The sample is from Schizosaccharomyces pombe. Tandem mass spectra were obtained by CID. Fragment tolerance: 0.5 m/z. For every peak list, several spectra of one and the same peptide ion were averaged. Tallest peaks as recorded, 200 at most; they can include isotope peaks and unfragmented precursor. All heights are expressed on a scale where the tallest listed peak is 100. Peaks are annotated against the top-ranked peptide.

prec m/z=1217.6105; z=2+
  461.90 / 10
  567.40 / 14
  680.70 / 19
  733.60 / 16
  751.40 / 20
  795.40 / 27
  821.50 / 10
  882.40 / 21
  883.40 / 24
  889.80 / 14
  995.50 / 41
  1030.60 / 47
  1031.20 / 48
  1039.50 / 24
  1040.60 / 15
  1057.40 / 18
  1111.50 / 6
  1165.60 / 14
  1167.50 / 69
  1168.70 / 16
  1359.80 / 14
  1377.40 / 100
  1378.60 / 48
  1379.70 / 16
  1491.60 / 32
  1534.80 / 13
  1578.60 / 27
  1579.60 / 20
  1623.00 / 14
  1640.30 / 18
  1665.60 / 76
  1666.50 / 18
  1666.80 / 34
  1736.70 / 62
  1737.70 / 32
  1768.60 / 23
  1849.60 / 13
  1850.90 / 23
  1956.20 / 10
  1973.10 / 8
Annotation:
ion	m/z
y4	461.90
y6 +FW	795.40
y7 +S	882.40
y8 +L	995.50
y10 +GD	1167.50
y12 +PI	1377.40
y13 +N	1491.60
y14 +S	1578.60
y15 +S	1665.60
y16 +A	1736.70
y17 +L	1849.60
y19^2 +PI	1030.60
b11	1057.40
b19	1973.10
b6-18	567.40
b8-18	751.40
b11-18	1039.50
b16-18	1534.80
b18-18	1768.60
b11-18 isotope	1040.60
y10 isotope	1168.70
y12 isotope	1378.60
y14 isotope	1579.60
y15 isotope	1666.50
y16 isotope	1737.70
Candidates, best first: {"TDGTPILASSNPIGDLSFWDLSK": "99%"}
Monoisotopic mass: 2433.2064 Da
Backbone bonds with an ion: 12 of 22
Order not shown by the fragments: T1-T4, P5-I6, P12-I13, G14-D15, F18-W19, D20-K23